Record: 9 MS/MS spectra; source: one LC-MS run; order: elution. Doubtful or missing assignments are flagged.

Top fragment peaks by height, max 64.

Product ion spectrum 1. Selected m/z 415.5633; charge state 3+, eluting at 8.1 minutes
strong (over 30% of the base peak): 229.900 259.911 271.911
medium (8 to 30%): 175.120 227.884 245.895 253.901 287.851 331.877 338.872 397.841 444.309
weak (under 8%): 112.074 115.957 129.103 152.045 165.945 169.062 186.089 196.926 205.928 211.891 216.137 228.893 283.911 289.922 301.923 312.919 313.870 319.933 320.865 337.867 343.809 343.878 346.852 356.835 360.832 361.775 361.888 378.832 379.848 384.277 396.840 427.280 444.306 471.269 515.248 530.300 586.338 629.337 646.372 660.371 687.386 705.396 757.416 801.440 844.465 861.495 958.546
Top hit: GQTPSKSDIRR
Estimated probability: 0.90
Intensity explained: 12% | Protein's organism: Corynebacterium glutamicum
Peaks accounted for:
169.06 b2-17
175.12 y1
186.09 b2
427.28 y3-17
444.31 y3
471.27 y8-17^2+
530.30 y9^2+
629.34 y5-17
646.37 y5
844.47 y7-17
861.50 y7
958.55 y8

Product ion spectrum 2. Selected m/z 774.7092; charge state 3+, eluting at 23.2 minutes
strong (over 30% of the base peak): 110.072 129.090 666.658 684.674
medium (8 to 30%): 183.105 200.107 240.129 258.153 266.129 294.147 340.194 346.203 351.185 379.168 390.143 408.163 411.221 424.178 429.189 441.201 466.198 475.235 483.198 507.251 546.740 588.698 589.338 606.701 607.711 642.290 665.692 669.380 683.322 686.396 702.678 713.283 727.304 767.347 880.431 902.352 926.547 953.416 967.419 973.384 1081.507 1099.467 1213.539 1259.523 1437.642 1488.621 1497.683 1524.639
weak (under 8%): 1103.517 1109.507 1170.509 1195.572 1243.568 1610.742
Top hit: NSSHGTSSSGASAGAHGALPLEAQK
Estimated probability: 0.90
Intensity explained: 23% | Protein's organism: Corynebacterium glutamicum
Peaks accounted for:
110.07 imm(H)
346.20 y3
408.16 b4-18
411.22 internal-PLEA
483.20 b5
727.30 b17^2+
902.35 b10
926.55 y9
973.38 b11
1259.52 b15
1524.64 b18

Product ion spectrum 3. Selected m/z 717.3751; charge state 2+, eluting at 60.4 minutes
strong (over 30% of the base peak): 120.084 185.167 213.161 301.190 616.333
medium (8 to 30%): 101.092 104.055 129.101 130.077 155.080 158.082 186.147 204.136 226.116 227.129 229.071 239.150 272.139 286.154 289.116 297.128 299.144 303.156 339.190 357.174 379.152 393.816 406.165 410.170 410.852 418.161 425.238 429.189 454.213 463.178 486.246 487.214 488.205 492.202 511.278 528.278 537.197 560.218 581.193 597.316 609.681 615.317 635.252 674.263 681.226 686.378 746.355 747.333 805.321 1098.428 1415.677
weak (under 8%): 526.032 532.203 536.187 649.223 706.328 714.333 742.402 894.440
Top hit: VLVGDMNYAGIPGK
Estimated probability: 0.90
Intensity explained: 30% | Protein's organism: Corynebacterium glutamicum
Peaks accounted for:
104.06 imm(M)
129.10 y1-18
185.17 a2
204.14 y2
213.16 b2
301.19 y3
597.32 b6-18
615.32 b6

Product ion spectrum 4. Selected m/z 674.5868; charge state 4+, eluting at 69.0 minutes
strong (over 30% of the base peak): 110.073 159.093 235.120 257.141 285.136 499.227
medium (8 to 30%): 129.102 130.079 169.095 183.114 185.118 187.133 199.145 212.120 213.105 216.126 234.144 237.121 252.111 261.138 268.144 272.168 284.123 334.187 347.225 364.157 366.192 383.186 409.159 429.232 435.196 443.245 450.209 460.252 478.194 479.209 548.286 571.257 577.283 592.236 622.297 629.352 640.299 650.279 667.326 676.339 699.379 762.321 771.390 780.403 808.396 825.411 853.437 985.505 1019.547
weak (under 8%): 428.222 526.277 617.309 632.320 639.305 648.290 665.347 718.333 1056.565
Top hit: HFVDPAWPEHNPADGHVVTELISK
Estimated probability: 0.90
Intensity explained: 42% | Protein's organism: Corynebacterium glutamicum
Peaks accounted for:
110.07 imm(H)
129.10 y1-18
159.09 imm(W)
234.14 y2
257.14 a2
284.12 internal-DPA
285.14 b2
347.23 y3
366.19 b3-18
499.23 b4
667.33 b6
718.33 internal-PAWPEH
771.39 y21^3+
853.44 y23^3+

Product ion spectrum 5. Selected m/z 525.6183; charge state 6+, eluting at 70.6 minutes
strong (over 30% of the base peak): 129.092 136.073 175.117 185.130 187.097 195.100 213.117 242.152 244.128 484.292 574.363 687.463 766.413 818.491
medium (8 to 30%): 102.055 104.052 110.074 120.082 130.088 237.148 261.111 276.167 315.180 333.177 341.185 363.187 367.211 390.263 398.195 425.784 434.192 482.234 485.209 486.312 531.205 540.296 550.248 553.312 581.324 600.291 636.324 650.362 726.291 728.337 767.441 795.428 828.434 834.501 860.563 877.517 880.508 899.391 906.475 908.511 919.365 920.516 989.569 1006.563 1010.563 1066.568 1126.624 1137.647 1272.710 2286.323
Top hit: TKTLLDAGADVLVVDTAHGHQSTMISALKR
Estimated probability: 0.60
Peaks accounted for:
104.05 imm(M)
110.07 imm(H)
175.12 y1
574.36 y5
687.46 y6
818.49 y7
1006.56 y9

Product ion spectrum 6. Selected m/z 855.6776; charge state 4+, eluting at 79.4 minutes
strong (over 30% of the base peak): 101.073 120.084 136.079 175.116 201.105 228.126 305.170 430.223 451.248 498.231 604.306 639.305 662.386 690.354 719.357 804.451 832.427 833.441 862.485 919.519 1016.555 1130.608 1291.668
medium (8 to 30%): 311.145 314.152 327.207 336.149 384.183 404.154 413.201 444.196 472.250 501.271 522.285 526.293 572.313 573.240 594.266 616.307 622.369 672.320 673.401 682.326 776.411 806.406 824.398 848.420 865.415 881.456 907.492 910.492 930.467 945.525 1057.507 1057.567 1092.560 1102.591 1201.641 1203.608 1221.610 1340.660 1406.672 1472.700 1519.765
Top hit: DGYRVQLLANVQDGNSAQQAAQTEAEGIGLFR
Estimated probability: 0.90
Intensity explained: 25% | Protein's organism: Corynebacterium glutamicum
Peaks accounted for:
175.12 y1
662.39 y6
719.36 b6
832.43 b7
862.49 y8
945.53 b8
1016.56 b9
1092.56 y10
1130.61 b10
1203.61 y11-17
1291.67 y12
1406.67 y27-17^2+

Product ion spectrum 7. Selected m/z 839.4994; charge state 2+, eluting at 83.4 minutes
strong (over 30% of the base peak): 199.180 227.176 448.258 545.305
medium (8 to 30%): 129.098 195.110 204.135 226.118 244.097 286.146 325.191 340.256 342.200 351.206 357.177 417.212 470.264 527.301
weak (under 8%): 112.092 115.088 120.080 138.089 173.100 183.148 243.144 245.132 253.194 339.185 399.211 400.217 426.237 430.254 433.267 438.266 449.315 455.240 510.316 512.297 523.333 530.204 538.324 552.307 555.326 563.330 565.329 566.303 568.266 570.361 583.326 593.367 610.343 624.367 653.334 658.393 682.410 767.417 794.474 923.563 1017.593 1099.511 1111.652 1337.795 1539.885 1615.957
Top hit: IILLDGAPQVLPPFGK
Estimated probability: 0.99
Intensity explained: 55% | Protein's organism: Corynebacterium glutamicum
Peaks accounted for:
120.08 imm(F)
199.18 a2
204.14 y2
226.12 internal-PQ
227.18 b2
340.26 b3
342.20 internal-LLD
351.21 y3
357.18 internal-LDGA
448.26 y4
527.30 y10^2+
545.31 y5
658.39 y6

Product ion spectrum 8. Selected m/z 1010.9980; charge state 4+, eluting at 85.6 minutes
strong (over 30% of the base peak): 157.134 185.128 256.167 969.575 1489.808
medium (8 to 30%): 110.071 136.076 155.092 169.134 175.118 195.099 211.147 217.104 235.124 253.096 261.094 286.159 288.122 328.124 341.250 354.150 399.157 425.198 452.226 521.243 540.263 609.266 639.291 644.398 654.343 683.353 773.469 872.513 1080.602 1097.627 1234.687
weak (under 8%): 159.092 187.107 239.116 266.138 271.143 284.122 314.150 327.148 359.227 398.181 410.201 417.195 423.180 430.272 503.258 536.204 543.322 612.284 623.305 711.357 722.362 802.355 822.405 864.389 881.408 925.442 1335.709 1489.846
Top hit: LAALMETDAYYVWTHDSIGLGEDGPTHQPVETLAALR
Estimated probability: 0.90
Intensity explained: 55% | Protein's organism: Corynebacterium glutamicum
Peaks accounted for:
110.07 imm(H)
136.08 imm(Y)
157.13 a2
159.09 imm(W)
175.12 y1
185.13 b2
256.17 b3
430.27 y4
612.28 internal-YYVW
644.40 y6
654.34 y19^3+
872.51 y8
969.58 y9
1080.60 y10-17
1097.63 y10
1234.69 y11
1489.81 y14

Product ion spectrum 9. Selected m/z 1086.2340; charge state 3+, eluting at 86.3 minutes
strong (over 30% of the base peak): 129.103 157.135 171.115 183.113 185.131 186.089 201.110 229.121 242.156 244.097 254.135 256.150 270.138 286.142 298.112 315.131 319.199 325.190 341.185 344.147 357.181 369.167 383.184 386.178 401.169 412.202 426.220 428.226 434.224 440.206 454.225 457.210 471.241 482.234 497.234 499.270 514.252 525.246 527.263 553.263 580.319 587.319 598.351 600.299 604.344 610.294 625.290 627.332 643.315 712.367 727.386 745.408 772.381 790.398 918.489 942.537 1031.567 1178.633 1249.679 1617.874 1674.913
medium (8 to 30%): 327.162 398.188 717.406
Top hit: IAANEAGVEGLDDLLTGPTAVAFIKGEAVDTAK
Estimated probability: 0.90
Intensity explained: 37% | Protein's organism: Corynebacterium glutamicum
Peaks accounted for:
129.10 y1-18
157.14 a2
185.13 b2
286.14 internal-GVE
315.13 internal-ANE
319.20 y3
344.15 internal-LDD
401.17 internal-GLDD
434.22 y4
482.23 b5-17
553.26 b6-17
587.32 internal-PTAVAF
610.29 b7-17
772.38 y8-18
790.40 y8
918.49 y9
1031.57 y10
1178.63 y11
1249.68 y12
1617.87 y16
1674.91 y17

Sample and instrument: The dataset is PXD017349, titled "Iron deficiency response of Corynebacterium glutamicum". Taxonomy: Corynebacterium glutamicum ATCC 13032. Cells disrupted by bead beating; soluble proteins digested in solution with trypsin; ultrafiltered through a 10 kDa filter; nanoLC-MS/MS shotgun (DDA) and SWATH-MS on a TripleTOF 6600. Conditions of this sample: strain: ATCC 13032; genotype: wild type; material: cells; medium: glucose minimal medium; time: late exponential phase; treatment: regular iron; dose: 36 µM iron. Digestion was done with trypsin. MS/MS acquired on TripleTOF 6600.